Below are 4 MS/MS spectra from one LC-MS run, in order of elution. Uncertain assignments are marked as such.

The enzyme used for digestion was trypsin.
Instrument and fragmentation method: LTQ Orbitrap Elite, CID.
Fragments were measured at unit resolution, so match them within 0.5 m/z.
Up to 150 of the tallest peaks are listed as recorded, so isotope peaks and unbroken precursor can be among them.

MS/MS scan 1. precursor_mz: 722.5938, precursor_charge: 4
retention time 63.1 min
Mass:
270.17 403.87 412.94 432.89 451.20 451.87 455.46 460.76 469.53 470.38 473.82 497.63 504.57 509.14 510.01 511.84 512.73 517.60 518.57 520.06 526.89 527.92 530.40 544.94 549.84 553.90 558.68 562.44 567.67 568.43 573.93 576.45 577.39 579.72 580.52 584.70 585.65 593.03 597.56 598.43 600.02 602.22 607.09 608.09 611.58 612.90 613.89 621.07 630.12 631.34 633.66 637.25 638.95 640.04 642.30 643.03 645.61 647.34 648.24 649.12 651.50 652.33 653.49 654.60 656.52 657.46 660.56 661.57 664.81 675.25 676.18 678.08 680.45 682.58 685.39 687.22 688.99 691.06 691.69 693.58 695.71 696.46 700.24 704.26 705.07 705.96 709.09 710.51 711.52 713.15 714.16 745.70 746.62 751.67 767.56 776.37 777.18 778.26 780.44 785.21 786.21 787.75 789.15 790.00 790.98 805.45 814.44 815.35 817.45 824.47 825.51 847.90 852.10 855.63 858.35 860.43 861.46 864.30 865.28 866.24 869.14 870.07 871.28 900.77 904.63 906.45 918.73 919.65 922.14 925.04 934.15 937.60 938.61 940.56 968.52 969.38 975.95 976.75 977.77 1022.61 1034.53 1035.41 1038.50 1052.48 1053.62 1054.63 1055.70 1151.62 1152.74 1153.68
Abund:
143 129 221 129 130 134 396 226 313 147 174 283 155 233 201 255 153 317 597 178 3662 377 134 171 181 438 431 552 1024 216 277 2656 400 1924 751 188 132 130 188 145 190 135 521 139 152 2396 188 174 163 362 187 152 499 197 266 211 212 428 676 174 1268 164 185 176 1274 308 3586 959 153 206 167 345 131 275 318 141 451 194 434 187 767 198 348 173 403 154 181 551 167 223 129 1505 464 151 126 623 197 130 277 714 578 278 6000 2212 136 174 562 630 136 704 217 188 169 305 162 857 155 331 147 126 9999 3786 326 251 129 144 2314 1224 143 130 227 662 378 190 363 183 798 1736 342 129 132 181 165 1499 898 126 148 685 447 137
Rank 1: STVGHDLNLDVC(+57.02)SK(+42.01)C(+57.02)HPFFTGK(+42.01)QR - 90%
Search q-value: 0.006
Measured neutral mass: 2886.346 Da
Peak assignments: 869.14 = y13^2+, 789.15 = y12^2+, 526.89 = b10^2+, 660.56 = y10^2+, 576.45 = b11^2+, 612.90 = y14^3+, 918.73 = y14^2+, 579.72 = y13^3+, 745.70 = y11^2+, 1052.48 = b10, 656.52 = b12^2+, 1053.62 = b10 13C, 975.95 = y15^2+, 824.47 = b8, 1151.62 = b11, 937.60 = b9, 1152.74 = b11 13C, 938.61 = b9 13C, 631.34 = y5, 825.51 = b8 13C

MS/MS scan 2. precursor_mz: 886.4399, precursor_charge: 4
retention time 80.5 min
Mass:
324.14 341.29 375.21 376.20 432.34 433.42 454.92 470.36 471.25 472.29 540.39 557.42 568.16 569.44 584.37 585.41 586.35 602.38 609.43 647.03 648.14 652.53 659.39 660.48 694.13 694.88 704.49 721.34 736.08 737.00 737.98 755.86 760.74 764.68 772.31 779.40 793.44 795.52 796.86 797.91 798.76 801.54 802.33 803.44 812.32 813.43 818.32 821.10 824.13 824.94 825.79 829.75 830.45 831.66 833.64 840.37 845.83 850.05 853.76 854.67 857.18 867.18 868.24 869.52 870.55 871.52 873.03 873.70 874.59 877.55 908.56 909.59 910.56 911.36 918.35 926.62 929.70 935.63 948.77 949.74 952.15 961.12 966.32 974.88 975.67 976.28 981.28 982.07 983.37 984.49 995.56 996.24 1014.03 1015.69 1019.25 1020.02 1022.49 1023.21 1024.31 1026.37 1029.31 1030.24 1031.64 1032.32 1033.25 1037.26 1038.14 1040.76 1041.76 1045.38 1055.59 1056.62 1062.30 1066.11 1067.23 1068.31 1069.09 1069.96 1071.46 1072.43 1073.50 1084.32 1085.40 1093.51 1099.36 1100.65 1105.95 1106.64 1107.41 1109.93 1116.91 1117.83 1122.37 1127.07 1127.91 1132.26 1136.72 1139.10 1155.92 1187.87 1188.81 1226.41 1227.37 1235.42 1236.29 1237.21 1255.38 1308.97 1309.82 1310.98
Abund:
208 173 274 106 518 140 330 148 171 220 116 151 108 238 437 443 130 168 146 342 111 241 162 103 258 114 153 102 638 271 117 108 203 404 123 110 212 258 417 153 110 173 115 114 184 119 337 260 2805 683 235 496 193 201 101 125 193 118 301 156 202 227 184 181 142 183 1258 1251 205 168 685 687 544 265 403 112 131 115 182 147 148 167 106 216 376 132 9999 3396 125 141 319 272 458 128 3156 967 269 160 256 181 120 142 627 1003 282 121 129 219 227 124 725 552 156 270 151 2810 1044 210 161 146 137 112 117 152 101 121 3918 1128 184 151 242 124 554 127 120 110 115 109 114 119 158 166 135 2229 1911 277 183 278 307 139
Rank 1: QVIFNPNLFPYENMEGKIDRPEEYADIATK isolated at M+1 - 95%; alternatively QVIFNPNLFPYEN(+0.98)MEGKIDRPEEYADIATK - 5%
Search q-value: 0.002
Measured neutral mass: 3541.730 Da (M+1 peak)
Peak assignments (best match): 981.28 = y25^3+, 1105.95 = y28^3+, 1019.25 = y26^3+, 1068.31 = b18^2+, 824.13 = y21^3+, 1235.42 = y21^2+, 873.03 = y22^3+, 1055.59 = b9-H2O, 908.56 = b8-H2O, 432.34 = y4, 584.37 = b5-H2O, 1022.49 = y9-NH3, 433.42 = y4 13C

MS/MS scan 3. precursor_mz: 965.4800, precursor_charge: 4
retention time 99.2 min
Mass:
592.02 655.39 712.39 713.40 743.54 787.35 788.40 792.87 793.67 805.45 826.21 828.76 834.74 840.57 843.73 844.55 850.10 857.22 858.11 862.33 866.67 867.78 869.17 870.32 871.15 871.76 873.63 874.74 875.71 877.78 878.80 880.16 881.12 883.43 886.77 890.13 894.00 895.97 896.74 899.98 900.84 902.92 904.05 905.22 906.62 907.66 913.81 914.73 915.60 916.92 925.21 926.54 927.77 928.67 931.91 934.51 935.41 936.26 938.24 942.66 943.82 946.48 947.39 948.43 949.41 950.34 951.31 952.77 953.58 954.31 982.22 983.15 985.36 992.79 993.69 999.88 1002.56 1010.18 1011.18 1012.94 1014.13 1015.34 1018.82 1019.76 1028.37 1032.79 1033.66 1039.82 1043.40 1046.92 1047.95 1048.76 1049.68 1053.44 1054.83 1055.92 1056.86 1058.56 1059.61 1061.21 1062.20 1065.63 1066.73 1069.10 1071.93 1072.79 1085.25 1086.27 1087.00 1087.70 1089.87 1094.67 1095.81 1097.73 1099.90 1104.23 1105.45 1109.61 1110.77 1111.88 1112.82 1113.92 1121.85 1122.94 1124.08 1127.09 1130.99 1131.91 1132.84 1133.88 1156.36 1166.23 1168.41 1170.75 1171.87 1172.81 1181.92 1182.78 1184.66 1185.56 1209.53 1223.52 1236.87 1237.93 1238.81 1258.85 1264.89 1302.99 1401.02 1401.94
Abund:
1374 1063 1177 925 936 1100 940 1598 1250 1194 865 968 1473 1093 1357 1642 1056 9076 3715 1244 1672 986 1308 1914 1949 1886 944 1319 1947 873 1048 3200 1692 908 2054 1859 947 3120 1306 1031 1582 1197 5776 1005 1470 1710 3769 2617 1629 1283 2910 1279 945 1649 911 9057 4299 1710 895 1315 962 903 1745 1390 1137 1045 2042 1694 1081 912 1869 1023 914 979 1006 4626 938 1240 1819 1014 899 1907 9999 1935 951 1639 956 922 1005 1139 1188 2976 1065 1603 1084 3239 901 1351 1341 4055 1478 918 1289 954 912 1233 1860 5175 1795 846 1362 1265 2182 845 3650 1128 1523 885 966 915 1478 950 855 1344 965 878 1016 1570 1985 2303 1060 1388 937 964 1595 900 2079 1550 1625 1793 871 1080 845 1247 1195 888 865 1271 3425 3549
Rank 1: FLAETDQGPVPVEITAVEDDHVVVDGNHMLAGQNLK isolated at M+1 - 80%
Measured neutral mass: 3857.891 Da (M+1 peak)
Peak assignments: 1018.82 = y29^3+, 934.51 = y26^3+, 999.88 = y28^3+, 1061.21 = y30^3+, 1099.90 = y31^3+, 1401.02 = y26^2+, 1058.56 = b10, 862.33 = b8, 805.45 = b7, 743.54 = y7

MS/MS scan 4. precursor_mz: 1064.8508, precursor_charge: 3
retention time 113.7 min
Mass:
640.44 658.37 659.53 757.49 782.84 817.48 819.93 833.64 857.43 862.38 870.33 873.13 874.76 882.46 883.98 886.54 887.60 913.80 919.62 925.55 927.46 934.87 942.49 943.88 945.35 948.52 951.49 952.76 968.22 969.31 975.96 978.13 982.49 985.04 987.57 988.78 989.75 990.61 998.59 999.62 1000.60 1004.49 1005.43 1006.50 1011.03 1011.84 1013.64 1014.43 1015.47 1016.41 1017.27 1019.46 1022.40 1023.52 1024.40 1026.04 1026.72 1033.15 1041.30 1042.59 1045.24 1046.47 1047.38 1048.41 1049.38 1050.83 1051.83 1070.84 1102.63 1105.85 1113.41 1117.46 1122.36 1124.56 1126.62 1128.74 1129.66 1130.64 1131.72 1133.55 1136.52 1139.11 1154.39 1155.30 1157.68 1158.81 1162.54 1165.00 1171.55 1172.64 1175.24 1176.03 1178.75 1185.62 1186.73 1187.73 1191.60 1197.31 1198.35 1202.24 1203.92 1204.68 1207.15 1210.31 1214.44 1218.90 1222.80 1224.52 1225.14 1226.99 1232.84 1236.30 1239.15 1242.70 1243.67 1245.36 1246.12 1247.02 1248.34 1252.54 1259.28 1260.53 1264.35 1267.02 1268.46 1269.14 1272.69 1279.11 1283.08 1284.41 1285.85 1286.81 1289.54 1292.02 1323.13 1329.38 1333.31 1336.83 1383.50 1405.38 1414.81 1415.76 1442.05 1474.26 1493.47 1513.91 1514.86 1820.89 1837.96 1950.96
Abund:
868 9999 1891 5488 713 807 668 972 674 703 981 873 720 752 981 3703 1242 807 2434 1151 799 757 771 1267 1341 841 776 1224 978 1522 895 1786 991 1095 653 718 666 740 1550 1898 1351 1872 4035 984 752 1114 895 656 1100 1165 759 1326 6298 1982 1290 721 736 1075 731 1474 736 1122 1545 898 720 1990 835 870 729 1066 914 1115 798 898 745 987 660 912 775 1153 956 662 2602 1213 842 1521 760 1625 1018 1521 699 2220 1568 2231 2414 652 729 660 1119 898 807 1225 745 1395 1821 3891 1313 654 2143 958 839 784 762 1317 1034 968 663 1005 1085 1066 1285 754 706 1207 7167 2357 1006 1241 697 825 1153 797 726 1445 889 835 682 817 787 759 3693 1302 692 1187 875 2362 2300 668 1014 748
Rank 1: EGNNLYCEVPINFAMAALGGEIEVPTLDGR - 90%
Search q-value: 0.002
Measured neutral mass: 3191.531 Da
Peak assignments: 658.37 = y6, 1268.46 = b24^2+, 1022.40 = b9, 757.49 = y7, 1005.43 = b9-NH3, 1218.90 = b23^2+, 886.54 = y8, 1414.81 = b27-H2O^2+, 919.62 = b17^2+, 1185.62 = y11, 1023.52 = b9 13C, 999.62 = y9, 659.53 = y6 13C, 1004.49 = b9-H2O or b19^2+, 1000.60 = y9 13C, 1242.70 = y12, 1259.28 = b24-H2O^2+, 887.60 = y8 13C, 1033.15 = b20^2+, 1243.67 = y12 13C, 1837.96 = b17, 1128.74 = y10, 1006.50 = b9-NH3 13C, 883.98 = b16^2+, 975.96 = b18^2+, 1950.96 = b18, 1126.62 = y22-H2O^2+, 1333.31 = y25^2+, 1129.66 = y10 13C